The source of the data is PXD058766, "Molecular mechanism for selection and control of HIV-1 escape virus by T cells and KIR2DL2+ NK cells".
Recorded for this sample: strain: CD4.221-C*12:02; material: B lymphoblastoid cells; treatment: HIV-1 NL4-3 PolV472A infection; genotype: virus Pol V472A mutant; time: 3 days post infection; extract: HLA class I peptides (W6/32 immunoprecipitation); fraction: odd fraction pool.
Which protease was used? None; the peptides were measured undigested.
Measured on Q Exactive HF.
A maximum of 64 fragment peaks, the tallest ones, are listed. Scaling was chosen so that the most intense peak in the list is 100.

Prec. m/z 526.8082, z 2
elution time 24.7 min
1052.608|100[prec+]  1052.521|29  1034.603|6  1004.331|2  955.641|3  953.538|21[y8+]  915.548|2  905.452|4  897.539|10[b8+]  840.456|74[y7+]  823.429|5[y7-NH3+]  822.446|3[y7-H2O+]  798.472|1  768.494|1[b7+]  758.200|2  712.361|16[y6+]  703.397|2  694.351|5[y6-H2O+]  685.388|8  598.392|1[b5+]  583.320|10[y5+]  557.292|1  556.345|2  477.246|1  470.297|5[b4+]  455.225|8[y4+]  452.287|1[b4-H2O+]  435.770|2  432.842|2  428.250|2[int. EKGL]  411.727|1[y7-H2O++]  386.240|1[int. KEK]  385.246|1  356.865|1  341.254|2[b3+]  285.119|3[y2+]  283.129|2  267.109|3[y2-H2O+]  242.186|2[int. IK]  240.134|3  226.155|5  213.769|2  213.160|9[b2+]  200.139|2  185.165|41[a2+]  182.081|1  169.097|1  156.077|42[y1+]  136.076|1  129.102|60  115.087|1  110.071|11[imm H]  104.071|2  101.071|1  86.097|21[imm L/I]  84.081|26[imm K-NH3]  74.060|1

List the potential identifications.
VIKEKGLEH
Confidence in the match: very high

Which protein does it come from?
Transcription and mRNA export factor ENY2 (ENY2, Q9NPA8, Homo sapiens), residues 53 to 61.

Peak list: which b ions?
b2, b3, b4, b5, b7 and b8.

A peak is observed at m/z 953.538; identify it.
m/z 953.538 is due to y8+, that is, the last 8 residues (IKEKGLEH), charge 1+.

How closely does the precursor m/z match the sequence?
The computed m/z is 526.8086; the error is therefore -0.7 ppm.